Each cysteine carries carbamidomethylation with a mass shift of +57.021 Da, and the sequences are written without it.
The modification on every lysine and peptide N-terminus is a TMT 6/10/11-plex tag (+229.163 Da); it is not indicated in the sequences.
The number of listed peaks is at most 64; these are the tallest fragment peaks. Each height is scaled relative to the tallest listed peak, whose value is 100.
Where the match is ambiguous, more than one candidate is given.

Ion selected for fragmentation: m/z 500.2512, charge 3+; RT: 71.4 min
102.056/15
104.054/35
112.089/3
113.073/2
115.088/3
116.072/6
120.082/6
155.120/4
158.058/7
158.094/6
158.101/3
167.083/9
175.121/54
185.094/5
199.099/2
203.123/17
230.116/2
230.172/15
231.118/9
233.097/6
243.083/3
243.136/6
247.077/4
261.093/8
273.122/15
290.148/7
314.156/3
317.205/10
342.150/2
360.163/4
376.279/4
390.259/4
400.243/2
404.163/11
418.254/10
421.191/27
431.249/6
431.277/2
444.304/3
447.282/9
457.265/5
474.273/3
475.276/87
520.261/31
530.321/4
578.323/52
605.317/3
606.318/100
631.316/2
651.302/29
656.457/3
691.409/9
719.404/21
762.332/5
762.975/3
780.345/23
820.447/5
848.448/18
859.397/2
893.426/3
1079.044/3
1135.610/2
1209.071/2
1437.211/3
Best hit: STGMIEMVMDR
Certainty: 0.99
Mods: only the fixed ones
Molecular formula: C58[13C]4H108N15[15N]O20S3
Calculated monoisotopic mass: 1497.7192 Da
Intensity explained: 87%
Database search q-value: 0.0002
Protein: Myomesin 2 (Myom2, Q14BI5)
Measured neutral mass: 1497.732 Da
Assigned peaks:
102.056/15 "imm E"
104.054/35 "imm M"
112.089/3 "imm R-NH3"
113.073/2 "n/a"
115.088/3 "n/a"
116.072/6 "n/a"
120.082/6 "n/a"
155.120/4 "n/a"
158.058/7 "n/a"
158.094/6 "y1-NH3+"
158.101/3 "n/a"
167.083/9 "n/a"
175.121/54 "y1+"
185.094/5 "n/a"
199.099/2 "n/a"
203.123/17 "internal MV-CO"
230.116/2 "n/a"
230.172/15 "intact tag"
231.118/9 "internal MV"
233.097/6 "internal EM-CO"
243.083/3 "internal EM-H2O"
243.136/6 "internal IE"
247.077/4 "internal MD"
261.093/8 "internal EM"
273.122/15 "y2-NH3+"
290.148/7 "y2+"
314.156/3 "n/a"
317.205/10 "b1+"
342.150/2 "internal EMV-H2O"
360.163/4 "internal EMV"
376.279/4 "n/a"
390.259/4 "a2+"
400.243/2 "b2-H2O+"
404.163/11 "y3-NH3+"
418.254/10 "b2+"
421.191/27 "y3+"
431.249/6 "n/a"
431.277/2 "n/a"
444.304/3 "n/a"
447.282/9 "a3+"
457.265/5 "b3-H2O+"
474.273/3 "n/a"
475.276/87 "b3+"
520.261/31 "y4+"
530.321/4 "n/a"
578.323/52 "a4+"
605.317/3 "n/a"
606.318/100 "b4+"
631.316/2 "n/a"
651.302/29 "y5+"
656.457/3 "n/a"
691.409/9 "a5+"
719.404/21 "b5+"
762.332/5 "y6-H2O+"
762.975/3 "n/a"
780.345/23 "y6+"
820.447/5 "a6+"
848.448/18 "b6+"
859.397/2 "n/a"
893.426/3 "y7+"
1079.044/3 "n/a"
1135.610/2 "n/a"
1209.071/2 "n/a"
1437.211/3 "n/a"

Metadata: Sample details: organism: Mus musculus; material: skin; treatment: vehicle (propylene glycol, ethanol, water); time: 1 week; fraction: 4. Digestion of the proteins employed trypsin. Fragmentation by HCD; spectra measured on Q Exactive.